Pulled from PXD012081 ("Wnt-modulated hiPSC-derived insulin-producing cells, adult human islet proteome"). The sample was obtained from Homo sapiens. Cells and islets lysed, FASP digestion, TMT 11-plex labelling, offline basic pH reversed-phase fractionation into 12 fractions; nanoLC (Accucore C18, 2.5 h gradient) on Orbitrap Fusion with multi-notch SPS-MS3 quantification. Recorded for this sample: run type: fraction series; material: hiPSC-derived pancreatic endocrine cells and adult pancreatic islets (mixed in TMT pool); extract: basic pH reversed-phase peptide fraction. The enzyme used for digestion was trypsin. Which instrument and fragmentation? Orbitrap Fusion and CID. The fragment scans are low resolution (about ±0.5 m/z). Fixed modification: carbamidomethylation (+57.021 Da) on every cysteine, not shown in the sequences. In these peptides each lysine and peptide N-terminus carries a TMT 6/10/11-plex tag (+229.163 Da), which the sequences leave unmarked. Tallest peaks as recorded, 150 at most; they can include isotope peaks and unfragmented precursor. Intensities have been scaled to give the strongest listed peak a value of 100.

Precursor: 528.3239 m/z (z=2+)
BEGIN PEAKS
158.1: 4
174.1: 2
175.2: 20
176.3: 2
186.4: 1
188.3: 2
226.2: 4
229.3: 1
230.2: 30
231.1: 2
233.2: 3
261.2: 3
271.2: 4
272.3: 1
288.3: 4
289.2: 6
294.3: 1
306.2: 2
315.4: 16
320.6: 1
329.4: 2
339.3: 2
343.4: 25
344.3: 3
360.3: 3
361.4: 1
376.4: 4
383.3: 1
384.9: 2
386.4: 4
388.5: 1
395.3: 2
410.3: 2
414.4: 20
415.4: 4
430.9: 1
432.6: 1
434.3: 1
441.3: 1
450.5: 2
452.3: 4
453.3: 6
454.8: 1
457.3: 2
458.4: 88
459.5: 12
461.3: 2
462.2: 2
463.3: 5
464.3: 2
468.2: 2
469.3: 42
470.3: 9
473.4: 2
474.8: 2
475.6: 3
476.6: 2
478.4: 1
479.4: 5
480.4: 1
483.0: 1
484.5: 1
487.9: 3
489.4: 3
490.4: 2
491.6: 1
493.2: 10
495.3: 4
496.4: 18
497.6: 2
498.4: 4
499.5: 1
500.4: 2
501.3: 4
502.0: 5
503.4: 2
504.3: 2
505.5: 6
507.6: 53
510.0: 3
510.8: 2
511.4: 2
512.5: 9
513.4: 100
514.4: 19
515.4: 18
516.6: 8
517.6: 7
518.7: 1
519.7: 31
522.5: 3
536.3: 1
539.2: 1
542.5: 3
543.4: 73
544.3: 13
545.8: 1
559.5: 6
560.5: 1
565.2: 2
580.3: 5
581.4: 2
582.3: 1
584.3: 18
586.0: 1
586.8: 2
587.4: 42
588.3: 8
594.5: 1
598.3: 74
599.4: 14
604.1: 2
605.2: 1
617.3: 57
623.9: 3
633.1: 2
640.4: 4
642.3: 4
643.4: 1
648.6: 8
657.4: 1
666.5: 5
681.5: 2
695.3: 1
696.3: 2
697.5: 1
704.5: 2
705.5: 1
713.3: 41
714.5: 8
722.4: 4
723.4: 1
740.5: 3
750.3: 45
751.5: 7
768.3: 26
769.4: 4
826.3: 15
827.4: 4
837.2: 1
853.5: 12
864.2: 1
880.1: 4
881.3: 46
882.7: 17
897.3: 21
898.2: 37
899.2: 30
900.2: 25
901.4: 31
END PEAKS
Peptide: LAEPQLR (secure)
Elemental formula: C44[13C]4H83N12[15N]O13 | Theoretical neutral mass: 1054.6338 Da | Precursor error: -0.5 ppm | Share of listed intensity explained: 30% | Bond coverage: 6 of 6 | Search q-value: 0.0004 | Protein match: DNA repair protein complementing XP-C cells (XPC, Q01831) | Location: 719-725 | Protein's organism: Homo sapiens | Residues whose order the peaks leave open: none
Annotation:
158.1	y1-NH3
175.2	y1
271.2	y2-NH3
288.3	y2
315.4	a1
343.4	b1
386.4	a2
414.4	b2
415.4	b2 iso1
496.4	y4-NH3
497.6	y4-NH3 iso1
513.4	y4
514.4	y4 iso1
519.7	precursor-H2O(2+)
543.4	b3
544.3	b3 iso1
640.4	b4
642.3	y5
643.4	y5 iso1
713.3	y6
714.5	y6 iso1
768.3	b5
769.4	b5 iso1